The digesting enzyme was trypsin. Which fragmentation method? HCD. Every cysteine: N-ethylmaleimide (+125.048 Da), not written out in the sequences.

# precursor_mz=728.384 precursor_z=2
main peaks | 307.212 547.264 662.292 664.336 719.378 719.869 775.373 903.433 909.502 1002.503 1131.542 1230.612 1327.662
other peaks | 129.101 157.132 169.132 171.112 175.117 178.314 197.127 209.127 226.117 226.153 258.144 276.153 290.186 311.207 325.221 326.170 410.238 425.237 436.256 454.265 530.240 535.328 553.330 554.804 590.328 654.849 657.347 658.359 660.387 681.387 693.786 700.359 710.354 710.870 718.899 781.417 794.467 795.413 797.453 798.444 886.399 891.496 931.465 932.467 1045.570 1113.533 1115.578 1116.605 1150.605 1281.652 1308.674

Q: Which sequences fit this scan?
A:
#1 KPVEVQLDGPSMR: 0.99

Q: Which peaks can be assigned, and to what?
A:
547.264: y5
719.378: p-18^2
1327.662: y12
1131.542: y10
719.869: p-17^2
909.502: b8
903.433: y8
664.336: y12^2
1230.612: y11
1002.503: y9
775.373: y7
662.292: y6
307.212: b3-18
553.330: b5
169.132: int(PV-28)
325.221: b3
326.170: int(PVE)
226.153: b2
454.265: b4
197.127: int(PV)
425.237: int(PVEV)
681.387: b6
794.467: b7
175.117: y1
530.240: y5-17
436.256: b4-18
1281.652: b12
1045.570: b10-18
1113.533: y10-18
886.399: y8-17
535.328: b5-18
209.127: b2-17
1150.605: b11
891.496: b8-18

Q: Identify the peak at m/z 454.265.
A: That's b4 at m/z 454.265, in other words the first 4 residues (KPVE), charge 1+.

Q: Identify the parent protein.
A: Pyruvate dehydrogenase X component (Rt10032_c24g6707, A0A511KQN4, Rhodotorula toruloides), residues 245 to 257; it is shared, with other genes numbering 2.